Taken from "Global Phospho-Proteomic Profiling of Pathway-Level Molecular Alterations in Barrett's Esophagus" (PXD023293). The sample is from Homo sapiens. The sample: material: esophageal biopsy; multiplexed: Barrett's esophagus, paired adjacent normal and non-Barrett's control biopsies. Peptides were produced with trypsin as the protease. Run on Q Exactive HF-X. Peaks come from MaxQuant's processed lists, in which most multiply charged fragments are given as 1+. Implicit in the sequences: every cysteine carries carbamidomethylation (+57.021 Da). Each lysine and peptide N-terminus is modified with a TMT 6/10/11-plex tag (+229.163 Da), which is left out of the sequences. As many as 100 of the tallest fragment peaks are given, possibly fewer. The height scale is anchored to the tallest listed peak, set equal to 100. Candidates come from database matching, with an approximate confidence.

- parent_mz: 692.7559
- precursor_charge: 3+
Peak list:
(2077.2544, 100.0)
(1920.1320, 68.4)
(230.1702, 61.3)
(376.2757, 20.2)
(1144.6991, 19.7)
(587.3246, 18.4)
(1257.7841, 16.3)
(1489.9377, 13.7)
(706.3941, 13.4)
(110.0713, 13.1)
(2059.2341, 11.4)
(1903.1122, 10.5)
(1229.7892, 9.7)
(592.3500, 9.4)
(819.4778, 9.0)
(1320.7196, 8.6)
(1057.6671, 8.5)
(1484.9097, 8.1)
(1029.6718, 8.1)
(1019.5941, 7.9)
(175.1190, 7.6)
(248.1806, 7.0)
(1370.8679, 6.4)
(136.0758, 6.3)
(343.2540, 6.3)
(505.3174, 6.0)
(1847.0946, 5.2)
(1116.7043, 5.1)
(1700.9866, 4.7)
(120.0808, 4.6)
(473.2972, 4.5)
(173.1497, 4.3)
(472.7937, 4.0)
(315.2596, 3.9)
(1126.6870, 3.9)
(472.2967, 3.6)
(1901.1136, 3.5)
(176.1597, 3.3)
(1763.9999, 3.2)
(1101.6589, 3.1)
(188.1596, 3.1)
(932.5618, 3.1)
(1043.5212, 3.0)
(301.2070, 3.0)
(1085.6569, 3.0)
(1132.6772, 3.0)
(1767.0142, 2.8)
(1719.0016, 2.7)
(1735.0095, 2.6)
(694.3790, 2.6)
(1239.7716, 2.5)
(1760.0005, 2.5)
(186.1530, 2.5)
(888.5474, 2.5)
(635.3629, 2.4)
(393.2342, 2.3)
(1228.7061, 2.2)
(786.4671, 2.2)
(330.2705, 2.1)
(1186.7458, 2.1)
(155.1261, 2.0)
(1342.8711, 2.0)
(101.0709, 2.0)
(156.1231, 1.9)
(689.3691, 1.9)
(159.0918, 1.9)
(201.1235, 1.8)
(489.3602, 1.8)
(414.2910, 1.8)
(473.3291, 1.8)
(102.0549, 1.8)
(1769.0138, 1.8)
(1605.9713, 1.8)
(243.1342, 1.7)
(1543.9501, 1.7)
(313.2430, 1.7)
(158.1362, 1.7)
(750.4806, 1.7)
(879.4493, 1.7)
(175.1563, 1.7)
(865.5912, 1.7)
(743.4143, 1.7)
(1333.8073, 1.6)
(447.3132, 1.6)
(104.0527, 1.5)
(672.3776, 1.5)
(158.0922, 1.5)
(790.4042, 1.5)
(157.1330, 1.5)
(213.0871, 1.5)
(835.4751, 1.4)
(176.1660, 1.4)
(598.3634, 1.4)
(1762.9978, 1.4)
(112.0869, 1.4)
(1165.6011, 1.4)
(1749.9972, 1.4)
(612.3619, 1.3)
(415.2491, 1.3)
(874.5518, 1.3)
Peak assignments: E immonium = 102.0549, whole tag = 230.1702, a1 = 315.2596, b1 = 343.2540, y1 = 376.2757, b2 = 472.2967, b4^2 = 472.7937, b4^2 M+1 = 473.2972, y2 = 505.3174, b3 = 587.3246, y3 = 592.3500, y4-NH3 = 689.3691, y4 = 706.3941, b10^2 = 786.4671, y5 = 819.4778, y6 = 932.5618, y7 = 1019.5941, a5 = 1029.6718, b5 = 1057.6671, a6 = 1116.7043, b6-H2O = 1126.6870, y8 = 1132.6772, b6 = 1144.6991, a7 = 1229.7892, b7-H2O = 1239.7716, b7 = 1257.7841, a8 = 1342.8711, b8 = 1370.8679, b9 = 1484.9097, y9 = 1489.9377, b11 = 1700.9866
Best candidate: LEDKISLLNSEK
Conf.: near certain
Modified residues: only the fixed ones
Monoisotopic mass: 2075.2447 Da
Intensity explained: 44%
Backbone bonds with an ion: 11 of 11
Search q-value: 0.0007
Organism: Homo sapiens